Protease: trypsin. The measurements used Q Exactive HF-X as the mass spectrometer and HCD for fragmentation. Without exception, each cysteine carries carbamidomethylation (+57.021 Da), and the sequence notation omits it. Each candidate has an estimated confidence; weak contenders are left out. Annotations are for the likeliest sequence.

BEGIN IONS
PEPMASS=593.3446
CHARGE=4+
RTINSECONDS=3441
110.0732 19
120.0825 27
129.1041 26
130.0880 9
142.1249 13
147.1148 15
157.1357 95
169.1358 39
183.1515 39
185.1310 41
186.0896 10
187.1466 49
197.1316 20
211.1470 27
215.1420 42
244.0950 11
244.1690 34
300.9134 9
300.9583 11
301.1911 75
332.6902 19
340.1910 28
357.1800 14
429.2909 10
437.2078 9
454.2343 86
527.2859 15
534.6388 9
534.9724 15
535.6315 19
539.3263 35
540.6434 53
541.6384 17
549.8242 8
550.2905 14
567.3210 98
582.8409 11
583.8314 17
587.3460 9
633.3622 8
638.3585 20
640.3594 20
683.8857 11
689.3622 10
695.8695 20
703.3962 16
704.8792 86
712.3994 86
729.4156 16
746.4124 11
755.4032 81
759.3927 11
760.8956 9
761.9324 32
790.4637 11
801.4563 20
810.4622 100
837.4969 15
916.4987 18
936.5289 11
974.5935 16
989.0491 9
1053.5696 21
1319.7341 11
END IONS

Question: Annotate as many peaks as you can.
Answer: 110.07 Imm-H; 129.10 y1-H2O; 130.09 y1-NH3; 147.11 y1; 157.14 a2; 169.14 PV-CO internal; 183.15 LP-CO internal; 185.13 b2; 197.13 PV internal; 211.15 LP internal; 244.10 EN internal; 301.19 y3; 340.19 PLE internal; 357.18 LEN internal; 429.29 y4; 454.23 PLEN internal; 527.29 y9²⁺; 540.64 y15³⁺; 567.32 PLENI internal; 583.83 y10²⁺; 633.36 y11²⁺; 638.36 b6; 683.89 y12²⁺; 703.40 y13-H2O²⁺; 712.40 y13²⁺; 729.42 y20³⁺; 761.93 y14²⁺; 801.46 y15-H2O²⁺; 810.46 y15²⁺; 916.50 y8; 1053.57 y9

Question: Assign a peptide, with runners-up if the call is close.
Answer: ALPLENIPVGTVIHNIEMKPGK
Probability correct: 0.99

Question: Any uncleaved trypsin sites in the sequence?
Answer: There are none.

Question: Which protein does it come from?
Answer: Large ribosomal subunit protein uL2 (rplB, A0A2R7ZTP0, Carnobacterium divergens), residues 129 to 150; number of other genes with the same peptide: 1.

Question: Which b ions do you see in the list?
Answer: b2 and b6.